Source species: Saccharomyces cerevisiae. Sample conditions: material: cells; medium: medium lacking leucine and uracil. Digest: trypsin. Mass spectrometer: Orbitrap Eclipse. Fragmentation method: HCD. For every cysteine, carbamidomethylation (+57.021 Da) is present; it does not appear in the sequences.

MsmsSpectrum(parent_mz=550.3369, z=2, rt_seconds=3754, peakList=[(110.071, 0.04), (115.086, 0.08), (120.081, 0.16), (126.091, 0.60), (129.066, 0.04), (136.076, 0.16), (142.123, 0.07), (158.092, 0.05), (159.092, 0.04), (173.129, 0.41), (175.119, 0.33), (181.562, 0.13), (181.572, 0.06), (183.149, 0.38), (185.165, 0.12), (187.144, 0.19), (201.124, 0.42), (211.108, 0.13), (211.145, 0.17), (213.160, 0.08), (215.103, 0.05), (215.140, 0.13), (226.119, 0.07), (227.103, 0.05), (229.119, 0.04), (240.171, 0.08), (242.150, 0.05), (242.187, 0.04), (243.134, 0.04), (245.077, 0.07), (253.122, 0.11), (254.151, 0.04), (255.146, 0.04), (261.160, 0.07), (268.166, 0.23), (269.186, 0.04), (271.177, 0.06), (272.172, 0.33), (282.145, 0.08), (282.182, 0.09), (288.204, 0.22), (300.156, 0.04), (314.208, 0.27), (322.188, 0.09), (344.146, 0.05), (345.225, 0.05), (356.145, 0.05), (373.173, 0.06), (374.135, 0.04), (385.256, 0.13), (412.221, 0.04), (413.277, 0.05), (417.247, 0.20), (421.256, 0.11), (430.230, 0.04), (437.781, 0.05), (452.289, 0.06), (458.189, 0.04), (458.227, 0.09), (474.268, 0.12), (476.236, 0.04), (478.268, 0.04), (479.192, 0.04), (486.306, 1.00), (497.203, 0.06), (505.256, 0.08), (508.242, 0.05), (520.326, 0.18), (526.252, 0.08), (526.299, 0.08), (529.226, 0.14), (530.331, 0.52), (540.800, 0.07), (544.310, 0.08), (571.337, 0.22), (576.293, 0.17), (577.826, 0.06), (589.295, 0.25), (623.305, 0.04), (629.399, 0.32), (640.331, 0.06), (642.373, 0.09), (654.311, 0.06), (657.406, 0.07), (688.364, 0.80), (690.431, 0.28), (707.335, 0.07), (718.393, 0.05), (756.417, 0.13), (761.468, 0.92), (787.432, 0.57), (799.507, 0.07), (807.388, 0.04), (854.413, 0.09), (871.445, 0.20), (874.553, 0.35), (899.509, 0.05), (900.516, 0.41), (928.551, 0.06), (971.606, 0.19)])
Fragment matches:
486.31  y8++
761.47  y6
126.09  immonium K(ac)-NH3
874.55  y7
175.12  y1
690.43  y5
971.61  y8
520.33  y4
120.08  immonium F
421.26  y3
282.18  int(APL)
322.19  y2
226.12  b3
452.29  int(PLAK[+42.0106])
437.78  y7++
158.09  y1-NH3
129.07  b2
Suggested sequence: GAPLAK[+42.0106]VVFR
Confidence in the match: high, 99%
Calculated monoisotopic mass: 1098.6550 Da
Error: +3.9 ppm
Bonds covered: 8 of 9
Probable co-eluting peptide: SLLVVDELGR (2+), giving b2 201.12, b3 314.21, y3 345.23, b4 413.28, y4 474.27, y5 589.30, y6 688.36, b7 756.42, y7 787.43, y8 900.52